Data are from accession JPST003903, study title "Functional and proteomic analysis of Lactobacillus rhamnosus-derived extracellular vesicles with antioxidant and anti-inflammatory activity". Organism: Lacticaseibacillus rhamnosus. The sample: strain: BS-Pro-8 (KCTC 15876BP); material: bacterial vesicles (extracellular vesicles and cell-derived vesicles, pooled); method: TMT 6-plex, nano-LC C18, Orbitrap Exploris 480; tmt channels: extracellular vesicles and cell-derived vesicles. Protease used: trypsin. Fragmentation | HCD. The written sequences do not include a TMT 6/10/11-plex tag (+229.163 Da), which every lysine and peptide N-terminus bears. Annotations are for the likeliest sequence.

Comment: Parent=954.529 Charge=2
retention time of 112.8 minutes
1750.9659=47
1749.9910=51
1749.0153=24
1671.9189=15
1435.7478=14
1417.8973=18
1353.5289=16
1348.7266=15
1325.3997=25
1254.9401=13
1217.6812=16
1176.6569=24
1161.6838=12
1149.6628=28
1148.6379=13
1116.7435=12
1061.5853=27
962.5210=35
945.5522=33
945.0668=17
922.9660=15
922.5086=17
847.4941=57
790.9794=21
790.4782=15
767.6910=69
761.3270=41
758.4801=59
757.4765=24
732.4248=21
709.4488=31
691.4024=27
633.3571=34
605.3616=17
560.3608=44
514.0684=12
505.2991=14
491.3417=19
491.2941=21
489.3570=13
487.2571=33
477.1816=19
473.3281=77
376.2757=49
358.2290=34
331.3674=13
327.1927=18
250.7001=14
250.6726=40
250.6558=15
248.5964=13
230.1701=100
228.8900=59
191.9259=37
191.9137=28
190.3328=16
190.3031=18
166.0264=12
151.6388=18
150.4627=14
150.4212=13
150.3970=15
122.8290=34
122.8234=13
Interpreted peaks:
- 376.2757: y1
- 473.3281: y2
- 560.3608: y3
- 691.4024: y4
- 790.4782: y5
- 847.4941: y6
- 1176.6569: y9
- 358.2290: b1
- 505.2991: b2
- 633.3571: b3
- 732.4248: b4
- 962.5210: b6
- 1061.5853: b7
- 1217.6812: b9
- 1348.7266: b10
- 1435.7478: b11
- 605.3616: a3
- 230.1701: cleaved tag
Likeliest peptide: QFQVTEVGVMSPK
Certainty: probable
Also possible: none in contention
PTMs: only the fixed ones; Chemical formula: C80[13C]8H144N18[15N]2O24S; Theoretical neutral mass: 1907.0592 Da; Bonds covered: 11 of 12; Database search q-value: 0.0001; From protein: Elongation factor 4 (lepA, A0AAQ2RWW1); Taxon: Lacticaseibacillus rhamnosus; Neutral mass: 1907.043 Da